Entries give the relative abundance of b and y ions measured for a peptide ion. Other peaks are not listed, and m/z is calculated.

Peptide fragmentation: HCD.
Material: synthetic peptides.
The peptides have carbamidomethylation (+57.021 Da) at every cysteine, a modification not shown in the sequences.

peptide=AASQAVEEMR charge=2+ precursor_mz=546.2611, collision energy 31
143.081 / 2090 [b2]
175.119 / 1144 [y1]
230.114 / 583 [b3]
306.159 / 2153 [y2]
358.172 / 656 [b4]
429.209 / 677 [b5]
435.202 / 1517 [y3]
475.224 / 195 [y8²⁺]
528.278 / 130 [b6]
564.245 / 4604 [y4]
663.313 / 6450 [y5]
734.350 / 10000 [y6]
862.409 / 1836 [y7]
949.441 / 3608 [y8]
1020.478 / 326 [y9]

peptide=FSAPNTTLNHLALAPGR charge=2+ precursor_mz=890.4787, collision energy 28
175.119 / 402 [y1]
232.140 / 151 [y2]
235.108 / 161 [b2]
329.193 / 4258 [y3]
400.230 / 2791 [y4]
417.751 / 88 [y8²⁺]
513.314 / 1118 [y5]
517.241 / 131 [b5]
581.838 / 167 [y11²⁺]
584.352 / 2192 [y6]
618.288 / 105 [b6]
632.362 / 468 [y12²⁺]
689.383 / 297 [y13²⁺]
697.436 / 1331 [y7]
737.910 / 10000 [y14²⁺]
773.428 / 2288 [y15²⁺]
816.944 / 605 [y16²⁺]
832.420 / 142 [b8]
834.494 / 1305 [y8]
948.537 / 2184 [y9]
1061.621 / 1425 [y10]
1083.522 / 513 [b10]
1162.669 / 1329 [y11]
1196.606 / 619 [b11]
1263.717 / 640 [y12]
1267.643 / 547 [b12]
1377.760 / 617 [y13]
1380.727 / 762 [b13]
1451.764 / 1182 [b14]
1474.812 / 1307 [y14]

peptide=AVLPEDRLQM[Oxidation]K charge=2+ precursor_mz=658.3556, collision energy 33
147.113 / 1025 [y1]
171.113 / 7471 [b2]
284.197 / 756 [b3]
294.148 / 629 [y2]
516.761 / 7993 [y8²⁺]
573.303 / 2478 [y9²⁺]
691.392 / 690 [y5]
806.419 / 833 [y6]
935.461 / 1038 [y7]
1032.514 / 10000 [y8]
1145.598 / 1207 [y9]

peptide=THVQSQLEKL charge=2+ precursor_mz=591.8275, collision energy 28
132.102 / 345 [y1]
239.114 / 9917 [b2]
260.197 / 3440 [y2]
338.182 / 4688 [b3]
341.169 / 229 [b6²⁺]
389.239 / 917 [y3]
462.233 / 163 [b8²⁺]
466.241 / 1516 [b4]
502.324 / 483 [y4]
526.280 / 457 [b9²⁺]
541.304 / 3118 [y9²⁺]
553.273 / 664 [b5]
630.382 / 441 [y5]
681.331 / 1853 [b6]
717.414 / 1727 [y6]
794.416 / 3176 [b7]
845.473 / 3564 [y7]
923.458 / 6870 [b8]
944.541 / 10000 [y8]
1051.553 / 277 [b9]

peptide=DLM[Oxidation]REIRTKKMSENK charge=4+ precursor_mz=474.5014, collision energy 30
147.113 / 6191 [y1]
229.118 / 1274 [b2]
261.156 / 2607 [y2]
304.639 / 988 [y5²⁺]
368.687 / 756 [y6²⁺]
412.236 / 10000 [y10³⁺]
429.912 / 5479 [b10³⁺]
455.250 / 5586 [y11³⁺]
465.745 / 4941 [b7²⁺]
473.592 / 2874 [b11³⁺]
477.230 / 4851 [y4]
502.602 / 761 [b12³⁺]
507.284 / 1362 [y12³⁺]
545.617 / 4609 [b13³⁺]
556.296 / 738 [y13³⁺]
580.316 / 2102 [b9²⁺]
583.631 / 3525 [b14³⁺]
593.990 / 773 [y14³⁺]
608.271 / 2681 [y5]
644.364 / 1292 [b10²⁺]
661.297 / 2598 [b5]

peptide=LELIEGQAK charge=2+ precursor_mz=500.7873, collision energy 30
147.113 / 2216 [y1]
218.150 / 320 [y2]
243.134 / 10000 [b2]
356.218 / 2573 [b3]
379.724 / 866 [y7²⁺]
403.230 / 2404 [y4]
532.273 / 5518 [y5]
645.357 / 5972 [y6]
758.441 / 9937 [y7]
887.483 / 1682 [y8]